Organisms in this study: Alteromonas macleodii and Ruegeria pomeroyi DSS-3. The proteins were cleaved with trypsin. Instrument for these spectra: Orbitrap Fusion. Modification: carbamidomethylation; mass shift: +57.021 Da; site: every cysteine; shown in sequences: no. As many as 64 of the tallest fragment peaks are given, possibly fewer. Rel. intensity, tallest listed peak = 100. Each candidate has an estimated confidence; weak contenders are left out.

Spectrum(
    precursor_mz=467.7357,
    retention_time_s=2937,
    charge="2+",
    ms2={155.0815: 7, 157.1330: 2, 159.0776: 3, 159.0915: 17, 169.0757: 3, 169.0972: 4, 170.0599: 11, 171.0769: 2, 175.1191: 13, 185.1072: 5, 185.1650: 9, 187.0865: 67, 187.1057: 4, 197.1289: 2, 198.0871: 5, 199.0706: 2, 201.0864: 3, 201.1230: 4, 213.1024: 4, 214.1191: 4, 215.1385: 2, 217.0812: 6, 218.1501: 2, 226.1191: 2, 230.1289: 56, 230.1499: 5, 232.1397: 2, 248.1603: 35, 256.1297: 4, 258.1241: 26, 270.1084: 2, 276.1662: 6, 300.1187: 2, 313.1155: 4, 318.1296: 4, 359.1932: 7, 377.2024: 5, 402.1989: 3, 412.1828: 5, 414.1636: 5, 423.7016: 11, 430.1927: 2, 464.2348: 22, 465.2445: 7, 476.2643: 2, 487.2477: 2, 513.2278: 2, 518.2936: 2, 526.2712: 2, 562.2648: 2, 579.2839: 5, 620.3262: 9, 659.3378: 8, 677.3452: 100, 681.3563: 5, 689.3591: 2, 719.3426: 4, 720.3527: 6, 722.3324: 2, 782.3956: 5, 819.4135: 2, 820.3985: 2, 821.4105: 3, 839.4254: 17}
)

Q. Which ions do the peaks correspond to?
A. y2 +TK (248.1603); y3 +E (377.2024); y4 +S (464.2348); y6 +GV (620.3262); y7 +G (677.3452); b2 +AW (258.1241); y2-H2O (230.1499); y3-H2O (359.1932); y7-H2O (659.3378); y8-NH3++ (423.7016); a2 (230.1289); internal-VS-H2O (169.0972); internal-VS (187.1057); internal-SE-H2O (199.0706); internal-GGV (214.1191); internal-SE (217.0812); internal-SET-H2O (300.1187); internal-SET (318.1296); immonium W (159.0915)

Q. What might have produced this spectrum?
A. AWGGVSETK
Certainty: firm, 99%
Other contenders: -

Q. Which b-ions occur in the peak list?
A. b2.

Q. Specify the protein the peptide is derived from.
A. type I site-specific deoxyribonuclease (hsdR, Q5LPW4, Ruegeria pomeroyi), residues 714 to 722.

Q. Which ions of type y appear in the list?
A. y2, y3, y4, y6 and y7.

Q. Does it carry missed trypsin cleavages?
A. No missed sites.